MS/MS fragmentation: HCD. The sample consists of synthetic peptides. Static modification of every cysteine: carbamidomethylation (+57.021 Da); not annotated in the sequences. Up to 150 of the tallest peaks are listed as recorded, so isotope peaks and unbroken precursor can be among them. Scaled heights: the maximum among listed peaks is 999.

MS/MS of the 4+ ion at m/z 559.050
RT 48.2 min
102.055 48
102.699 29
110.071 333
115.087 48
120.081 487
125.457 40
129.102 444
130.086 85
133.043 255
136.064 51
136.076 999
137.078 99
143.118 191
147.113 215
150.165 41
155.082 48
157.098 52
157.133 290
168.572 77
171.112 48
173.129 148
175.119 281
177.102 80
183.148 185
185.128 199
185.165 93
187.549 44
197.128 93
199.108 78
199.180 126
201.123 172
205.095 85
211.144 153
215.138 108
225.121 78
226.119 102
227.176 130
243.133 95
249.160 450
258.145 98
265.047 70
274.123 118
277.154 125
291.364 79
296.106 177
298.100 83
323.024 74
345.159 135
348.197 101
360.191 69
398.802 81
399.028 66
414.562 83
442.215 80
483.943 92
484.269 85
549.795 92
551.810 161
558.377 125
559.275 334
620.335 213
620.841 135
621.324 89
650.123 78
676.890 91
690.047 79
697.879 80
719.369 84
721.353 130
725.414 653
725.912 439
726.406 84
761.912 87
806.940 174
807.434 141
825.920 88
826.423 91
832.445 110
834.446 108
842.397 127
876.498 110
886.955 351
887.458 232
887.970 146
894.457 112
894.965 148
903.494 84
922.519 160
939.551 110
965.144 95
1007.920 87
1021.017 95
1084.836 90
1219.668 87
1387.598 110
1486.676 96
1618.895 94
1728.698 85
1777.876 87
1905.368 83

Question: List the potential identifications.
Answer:
1. YLAICYPLHYPLLMGPRR, probability 0.99

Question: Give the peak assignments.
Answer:
y1: 175.119
y8: 939.551
y9^2+: 551.810
y10^2+: 620.335
y11^2+: 676.890
y12^2+: 725.414
y12^3+: 483.943
y13^2+: 806.940
y14^2+: 886.955
b2: 277.154
b3: 348.197
y8-NH3: 922.519
b15-H2O^2+: 894.457
b17-H2O^2+: 1021.017
a2: 249.160
AIC internal: 345.159
H immonium: 110.071
C(cam) immonium: 133.043
Y immonium: 136.076
Y immonium 13C: 137.078
y10^2+ 13C: 620.841
y12^2+ 13C: 725.912
y13^2+ 13C: 807.434
y14^2+ 13C: 887.458
b15-H2O^2+ 13C: 894.965